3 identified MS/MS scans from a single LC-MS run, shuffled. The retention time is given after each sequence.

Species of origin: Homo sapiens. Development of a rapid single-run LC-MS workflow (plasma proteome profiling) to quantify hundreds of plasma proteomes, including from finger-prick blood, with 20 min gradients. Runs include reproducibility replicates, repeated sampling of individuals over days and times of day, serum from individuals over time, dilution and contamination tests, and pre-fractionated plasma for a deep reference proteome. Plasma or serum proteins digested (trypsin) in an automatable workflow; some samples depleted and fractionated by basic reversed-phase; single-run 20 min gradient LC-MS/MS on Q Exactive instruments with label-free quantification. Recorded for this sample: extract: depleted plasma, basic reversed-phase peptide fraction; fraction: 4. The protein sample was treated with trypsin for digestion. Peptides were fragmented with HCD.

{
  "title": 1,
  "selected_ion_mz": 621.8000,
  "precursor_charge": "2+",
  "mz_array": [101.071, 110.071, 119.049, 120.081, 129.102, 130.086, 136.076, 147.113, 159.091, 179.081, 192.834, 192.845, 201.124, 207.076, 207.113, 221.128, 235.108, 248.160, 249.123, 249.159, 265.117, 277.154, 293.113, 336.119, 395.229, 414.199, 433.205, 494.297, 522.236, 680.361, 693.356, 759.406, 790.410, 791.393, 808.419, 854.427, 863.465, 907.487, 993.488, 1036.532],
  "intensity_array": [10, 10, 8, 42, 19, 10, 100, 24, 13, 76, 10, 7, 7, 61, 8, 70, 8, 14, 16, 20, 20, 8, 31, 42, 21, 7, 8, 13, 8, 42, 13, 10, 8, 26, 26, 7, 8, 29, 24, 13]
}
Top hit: [+43.0058]-YEVQGEVFTK
ID confidence: very likely
Close rivals: none
Assigned peaks:
mz,ion
136.076,imm(Y)
179.081,a1
221.128,int(FT-CO)
207.076,b1
680.361,y6
120.081,imm(F)
336.119,b2
907.487,y8
808.419,y7
791.393,y7-NH3
147.113,y1
395.229,y3
129.102,y1-H2O
249.123,int(FT)
248.160,y2
1036.532,y9
494.297,y4
130.086,y1-NH3
101.071,imm(Q)
433.205,int(GEVF)
790.410,y7-H2O
414.199,int(EVQG)
RT (min): 80.4

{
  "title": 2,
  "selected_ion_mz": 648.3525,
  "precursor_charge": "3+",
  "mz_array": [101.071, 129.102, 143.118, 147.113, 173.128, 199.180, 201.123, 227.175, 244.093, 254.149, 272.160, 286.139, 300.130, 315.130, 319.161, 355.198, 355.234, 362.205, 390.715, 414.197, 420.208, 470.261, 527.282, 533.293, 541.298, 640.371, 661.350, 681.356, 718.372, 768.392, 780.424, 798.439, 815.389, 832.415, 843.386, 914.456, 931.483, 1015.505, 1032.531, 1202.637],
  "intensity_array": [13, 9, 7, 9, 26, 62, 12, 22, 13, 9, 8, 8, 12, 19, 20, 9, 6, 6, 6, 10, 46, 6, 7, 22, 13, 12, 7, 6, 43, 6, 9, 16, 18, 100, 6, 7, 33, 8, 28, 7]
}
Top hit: LIQDAVTGLTVNGQITGDK
ID confidence: near certain
Close rivals: none
Assigned peaks:
mz,ion
832.415,y8
199.180,a2
420.208,y4
718.372,y7
931.483,y9
1032.531,y10
173.128,int(VT-CO)
227.175,b2
533.293,y5
319.161,y3
315.130,int(QDA)
815.389,y8-NH3
798.439,b8
101.071,imm(Q)
244.093,int(QD)
541.298,b5
640.371,b6
300.130,int(NGQ)
201.123,int(VT)
414.197,int(QDAV)
254.149,int(AVT-H2O)
129.102,y1-H2O
147.113,y1
780.424,b8-H2O
1015.505,y10-NH3
272.160,int(AVT)
286.139,int(DAV)
1202.637,y12
914.456,y9-NH3
661.350,y6
470.261,b4
355.234,b3
RT (min): 88.0

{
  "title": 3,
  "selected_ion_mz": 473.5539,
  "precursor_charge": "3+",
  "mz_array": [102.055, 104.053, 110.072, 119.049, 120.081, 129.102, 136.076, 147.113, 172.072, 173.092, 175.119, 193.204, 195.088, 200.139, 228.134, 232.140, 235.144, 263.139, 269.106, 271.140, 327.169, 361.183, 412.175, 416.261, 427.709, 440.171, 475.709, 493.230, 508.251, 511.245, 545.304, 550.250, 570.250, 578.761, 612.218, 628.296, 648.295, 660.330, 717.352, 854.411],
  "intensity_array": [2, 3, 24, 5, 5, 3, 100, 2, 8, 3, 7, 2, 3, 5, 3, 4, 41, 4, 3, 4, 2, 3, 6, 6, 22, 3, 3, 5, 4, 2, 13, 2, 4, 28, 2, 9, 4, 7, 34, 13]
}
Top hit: YVGNMHGN[+0.9840]EALGR
ID confidence: near certain
Close rivals: none
Assigned peaks:
mz,ion
136.076,imm(Y)
235.144,a2
717.352,y7
578.761,y11^2
110.072,imm(H)
427.709,y8^2
545.304,y5
854.411,y8
628.296,y12^2
172.072,int(GN)
175.119,y1
660.330,y6
416.261,y4
493.230,y9^2
271.140,int(VGN)
570.250,y11-NH3^2
263.139,b2
232.140,y2
104.053,imm(M)
440.171,int(GNMH)
195.088,int(HG)
269.106,int(MH)
550.250,y10^2
102.055,imm(E)
RT (min): 42.1